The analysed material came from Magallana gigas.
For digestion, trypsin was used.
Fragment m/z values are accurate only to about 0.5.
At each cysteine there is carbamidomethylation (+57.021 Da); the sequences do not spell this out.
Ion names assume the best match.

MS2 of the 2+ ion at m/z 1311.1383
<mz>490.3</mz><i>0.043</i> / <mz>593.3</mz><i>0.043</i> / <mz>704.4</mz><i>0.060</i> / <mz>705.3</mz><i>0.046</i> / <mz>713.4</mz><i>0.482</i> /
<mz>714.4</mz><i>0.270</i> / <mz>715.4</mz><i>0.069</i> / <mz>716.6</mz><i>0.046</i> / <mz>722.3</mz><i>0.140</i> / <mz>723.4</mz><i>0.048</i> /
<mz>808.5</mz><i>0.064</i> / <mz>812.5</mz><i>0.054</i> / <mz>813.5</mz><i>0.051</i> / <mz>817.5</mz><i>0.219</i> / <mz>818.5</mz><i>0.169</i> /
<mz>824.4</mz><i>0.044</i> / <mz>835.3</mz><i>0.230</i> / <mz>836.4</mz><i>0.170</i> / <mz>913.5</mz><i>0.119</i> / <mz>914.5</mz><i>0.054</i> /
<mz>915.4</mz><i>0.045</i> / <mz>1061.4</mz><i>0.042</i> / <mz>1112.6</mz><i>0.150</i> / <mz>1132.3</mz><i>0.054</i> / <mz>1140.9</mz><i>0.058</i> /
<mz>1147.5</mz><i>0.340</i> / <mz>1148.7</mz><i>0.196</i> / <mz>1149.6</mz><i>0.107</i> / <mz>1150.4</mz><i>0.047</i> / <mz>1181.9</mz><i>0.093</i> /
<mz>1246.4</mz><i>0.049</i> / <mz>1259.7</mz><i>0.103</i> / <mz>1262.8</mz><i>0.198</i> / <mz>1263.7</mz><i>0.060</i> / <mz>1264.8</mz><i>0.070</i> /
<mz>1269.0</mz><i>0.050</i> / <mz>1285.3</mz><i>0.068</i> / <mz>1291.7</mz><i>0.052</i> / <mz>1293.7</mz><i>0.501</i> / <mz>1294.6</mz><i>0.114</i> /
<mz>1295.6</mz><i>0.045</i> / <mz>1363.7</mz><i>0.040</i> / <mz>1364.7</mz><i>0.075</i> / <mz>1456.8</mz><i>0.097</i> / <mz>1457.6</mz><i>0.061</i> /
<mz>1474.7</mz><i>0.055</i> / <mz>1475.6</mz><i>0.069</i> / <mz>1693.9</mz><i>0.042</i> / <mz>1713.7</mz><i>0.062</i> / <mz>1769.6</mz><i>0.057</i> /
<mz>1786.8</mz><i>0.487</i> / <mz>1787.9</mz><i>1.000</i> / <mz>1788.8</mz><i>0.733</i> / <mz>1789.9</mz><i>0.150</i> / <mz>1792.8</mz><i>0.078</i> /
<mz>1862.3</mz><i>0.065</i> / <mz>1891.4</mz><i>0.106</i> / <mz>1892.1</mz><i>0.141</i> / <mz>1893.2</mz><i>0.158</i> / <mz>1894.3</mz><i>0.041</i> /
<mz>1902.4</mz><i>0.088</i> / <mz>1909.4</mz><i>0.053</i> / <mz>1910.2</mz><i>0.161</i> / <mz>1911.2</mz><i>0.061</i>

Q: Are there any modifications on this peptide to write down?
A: The answer is no.

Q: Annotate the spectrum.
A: 713.4 = y6, 812.5 = y7 +V, 913.5 = y8 +T, 1147.5 = y10 +SF, 1363.7 = y12 +TD, 1786.8 = y15 +PYY, 593.3 = b6, 722.3 = b7 +E, 835.3 = b8 +I, 1474.7 = b13, 704.4 = b7-18, 817.5 = b8-18, 1456.8 = b13-18, 714.4 = y6 isotope, 723.4 = b7 isotope, 1148.7 = y10 isotope

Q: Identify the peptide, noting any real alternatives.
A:
1. EIVGHGEIPYYTDSFTVPCPAIR - 0.99

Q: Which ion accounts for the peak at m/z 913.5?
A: You are looking at y8 at m/z 913.5, which corresponds to the last 8 residues (TVPCPAIR), charge 1+.

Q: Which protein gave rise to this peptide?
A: Cytochrome c oxidase subunit 4 (A0A8W8JWL7), residues 66 to 88 (shared; other genes: 2).

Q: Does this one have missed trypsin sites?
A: None.